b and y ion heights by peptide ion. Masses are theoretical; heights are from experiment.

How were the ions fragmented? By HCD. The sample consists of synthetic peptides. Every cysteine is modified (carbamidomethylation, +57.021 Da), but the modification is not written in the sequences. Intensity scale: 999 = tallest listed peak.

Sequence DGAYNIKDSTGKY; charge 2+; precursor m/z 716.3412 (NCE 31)
173.056[593] "b2",
182.081[119] "y1",
244.093[999] "b3",
310.176[237] "y2",
367.198[186] "y3",
407.156[169] "b4",
456.245[17] "y8^2+",
468.245[68] "y4",
513.267[119] "y9^2+",
521.199[203] "b5",
555.277[237] "y5",
594.798[322] "y10^2+",
625.804[68] "b12^2+",
630.317[119] "y11^2+",
634.283[254] "b6",
658.828[254] "y12^2+",
670.304[254] "y6",
762.378[34] "b7",
798.399[542] "y7",
877.405[135] "b8",
911.483[237] "y8",
964.437[68] "b9",
1025.526[390] "y9",
1065.485[68] "b10",
1122.506[85] "b11",
1188.589[152] "y10",
1250.601[34] "b12"

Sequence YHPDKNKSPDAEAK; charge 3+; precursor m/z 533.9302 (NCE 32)
147.113[80] "y1",
218.150[170] "y2",
301.130[999] "b2",
315.658[40] "y6^2+",
347.193[20] "y3",
418.230[90] "y4",
423.222[20] "y8^2+",
442.225[20] "b7^2+",
480.243[40] "y9^2+",
485.741[20] "b8^2+",
533.257[60] "y5",
534.267[180] "b9^2+",
544.291[110] "y10^2+",
601.804[50] "y11^2+",
630.309[240] "y6",
650.331[889] "y12^2+",
717.341[180] "y7",
718.860[10] "y13^2+",
845.436[60] "y8",
883.442[20] "b7",
959.479[50] "y9",
1202.601[20] "y11"

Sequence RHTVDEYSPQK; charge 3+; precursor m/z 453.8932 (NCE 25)
147.113[150] "y1",
147.587[40] "b2^2+",
186.616[20] "y3^2+",
198.111[270] "b3^2+",
230.132[50] "y4^2+",
247.645[340] "b4^2+",
275.171[30] "y2",
294.167[250] "b2",
305.159[779] "b5^2+",
311.663[80] "y5^2+",
369.680[509] "b6^2+",
372.224[529] "y3",
395.215[420] "b3",
433.698[50] "y7^2+",
451.212[160] "b7^2+",
459.256[539] "y4",
483.232[30] "y8^2+",
494.283[210] "b4",
494.728[210] "b8^2+",
533.756[10] "y9^2+",
543.254[40] "b9^2+",
607.283[40] "b10^2+",
609.310[210] "b5",
622.320[529] "y5",
738.353[360] "b6",
751.362[300] "y6",
866.389[999] "y7",
901.416[80] "b7",
965.457[60] "y8",
988.448[90] "b8"

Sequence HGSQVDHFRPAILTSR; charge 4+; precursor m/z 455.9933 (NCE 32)
175.119[123] "y1",
182.103[11] "y3^2+",
195.088[191] "b2",
205.593[34] "b4^2+",
238.645[34] "y4^2+",
262.151[112] "y2",
282.120[90] "b3",
355.506[34] "b9^3+",
363.199[595] "y3",
379.232[34] "y7^2+",
381.170[79] "b7^2+",
387.856[45] "b10^3+",
399.900[449] "y10^3+",
410.178[584] "b4",
411.535[191] "b11^3+",
438.242[56] "y11^3+",
449.230[90] "b12^3+",
457.283[123] "y8^2+",
471.265[34] "y12^3+",
476.283[505] "y4",
486.925[34] "b13^3+",
509.247[146] "b5",
513.951[22] "y13^3+",
520.607[11] "b14^3+",
530.817[842] "y9^2+",
532.755[45] "b9^2+",
542.962[79] "y14^3+",
561.969[270] "y15^3+",
589.367[101] "y5",
599.346[999] "y10^2+",
616.800[415] "b11^2+",
624.274[337] "b6",
656.860[730] "y11^2+",
660.404[22] "y6",
673.342[247] "b12^2+",
706.394[281] "y12^2+",
729.884[45] "b13^2+",
757.457[213] "y7",
770.423[56] "y13^2+"

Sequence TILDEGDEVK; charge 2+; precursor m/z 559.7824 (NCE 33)
147.113[40] "y1",
215.139[430] "b2",
246.181[70] "y2",
328.223[20] "b3",
375.224[50] "y3",
452.717[10] "y8^2+",
490.251[20] "y4",
547.272[120] "y5",
676.315[260] "y6",
791.342[360] "y7",
904.426[999] "y8",
1017.510[10] "y9"

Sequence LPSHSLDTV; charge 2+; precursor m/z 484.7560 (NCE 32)
110.071[300] "immonium H",
118.086[979] "y1",
211.144[110] "b2",
219.134[739] "y2",
318.179[40] "b6^2+",
375.693[240] "b7^2+",
426.217[90] "b8^2+",
428.214[210] "y8^2+",
435.235[140] "b4",
522.267[460] "b5",
635.351[170] "b6",
671.336[100] "y6",
750.378[999] "b7",
758.368[130] "y7",
851.426[280] "b8",
855.421[549] "y8"

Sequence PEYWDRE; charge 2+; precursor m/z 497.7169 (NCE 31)
148.060[250] "y1",
227.103[539] "b2",
304.162[190] "y2",
384.669[20] "y5^2+",
390.166[80] "b3",
419.188[110] "y3",
424.190[40] "b6^2+",
605.268[350] "y4",
768.331[999] "y5",
897.374[589] "y6"

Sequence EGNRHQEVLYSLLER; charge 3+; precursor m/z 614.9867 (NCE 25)
175.119[110] "y1",
304.162[30] "y2",
361.670[200] "b6^2+",
390.716[60] "y6^2+",
417.246[150] "y3",
426.191[619] "b7^2+",
457.215[20] "b4",
475.726[999] "b8^2+",
530.330[180] "y4",
532.268[959] "b9^2+",
594.274[160] "b5",
613.799[370] "b10^2+",
617.362[679] "y5",
625.343[40] "y10^2+",
657.315[140] "b11^2+",
722.333[20] "b6",
770.399[30] "b13^2+",
780.425[909] "y6",
834.921[80] "b14^2+",
851.375[40] "b7",
893.509[589] "y7",
950.444[70] "b8",
992.578[150] "y8",
1063.528[70] "b9",
1121.620[100] "y9"

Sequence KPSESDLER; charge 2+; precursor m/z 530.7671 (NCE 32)
175.119[110] "y1",
226.155[140] "b2",
417.246[150] "y3",
442.230[10] "b4",
466.720[480] "y8^2+",
532.273[20] "y4",
619.305[120] "y5",
644.289[50] "b6",
748.347[110] "y6",
757.373[20] "b7",
835.379[430] "y7",
886.415[40] "b8",
932.432[999] "y8"

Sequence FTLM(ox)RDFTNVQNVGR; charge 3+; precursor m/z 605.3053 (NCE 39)
175.119[470] "y1",
232.140[290] "y2",
249.123[260] "b2",
331.209[250] "y3",
390.689[40] "b6^2+",
445.252[819] "y4",
573.310[999] "y5",
653.337[70] "y11^2+",
665.344[50] "b5",
672.379[380] "y6",
726.854[20] "y12^2+",
780.371[180] "b6",
783.396[30] "y13^2+",
786.422[360] "y7",
833.920[40] "y14^2+",
887.469[140] "y8",
927.439[70] "b7",
1028.487[60] "b8",
1034.538[110] "y9",
1142.530[90] "b9",
1149.565[120] "y10"

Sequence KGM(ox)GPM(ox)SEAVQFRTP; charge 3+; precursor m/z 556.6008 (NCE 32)
116.071[150] "y1",
217.118[60] "y2",
244.120[70] "b5^2+",
260.648[10] "y4^2+",
317.638[130] "b6^2+",
324.677[70] "y5^2+",
333.159[60] "b3",
361.154[70] "b7^2+",
373.219[150] "y3",
374.211[60] "y6^2+",
390.181[120] "b4",
425.675[120] "b8^2+",
461.194[130] "b9^2+",
487.233[30] "b5",
510.728[20] "b10^2+",
520.288[669] "y4",
634.269[230] "b6",
648.346[999] "y5",
721.301[100] "b7",
726.342[30] "b13^2+",
747.415[350] "y6",
776.866[20] "b14^2+",
818.452[280] "y7",
850.343[150] "b8",
921.380[280] "b9",
947.495[20] "y8",
1020.449[40] "b10",
1034.526[40] "y9"

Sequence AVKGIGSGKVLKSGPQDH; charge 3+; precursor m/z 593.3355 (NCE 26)
156.077[293] "y1",
171.113[93] "b2",
271.104[80] "y2",
299.208[53] "b3",
356.229[93] "b4",
384.685[27] "y7^2+",
399.745[27] "b9^2+",
441.227[40] "y8^2+",
449.279[67] "b10^2+",
469.313[107] "b5",
490.762[53] "y9^2+",
496.215[53] "y4",
505.821[53] "b11^2+",
553.237[93] "y5",
569.869[120] "b12^2+",
583.320[27] "y11^2+",
613.385[53] "b13^2+",
626.836[40] "y12^2+",
640.269[240] "y6",
641.896[13] "b14^2+",
655.347[386] "y13^2+",
711.889[133] "y14^2+",
740.399[999] "y15^2+",
754.451[27] "b16^2+",
768.363[107] "y7",
798.483[40] "b9",
804.447[426] "y16^2+",
811.965[186] "b17^2+",
881.448[93] "y8",
980.516[40] "y9",
1010.636[27] "b11"

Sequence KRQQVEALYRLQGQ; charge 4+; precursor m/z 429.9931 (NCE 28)
147.076[170] "y1",
204.098[120] "y2",
271.164[30] "b4^2+",
320.698[130] "b5^2+",
385.219[240] "b6^2+",
420.738[589] "b7^2+",
424.911[440] "b10^3+",
462.605[170] "b11^3+",
477.280[280] "b8^2+",
505.291[869] "b12^3+",
524.299[999] "b13^3+",
541.320[40] "b4",
558.812[10] "b9^2+",
601.342[40] "y5",
636.862[50] "b10^2+",
640.389[30] "b5",
693.404[70] "b11^2+",
757.434[20] "b12^2+",
764.405[10] "y6",
769.432[30] "b6",
785.944[30] "b13^2+",
840.469[30] "b7"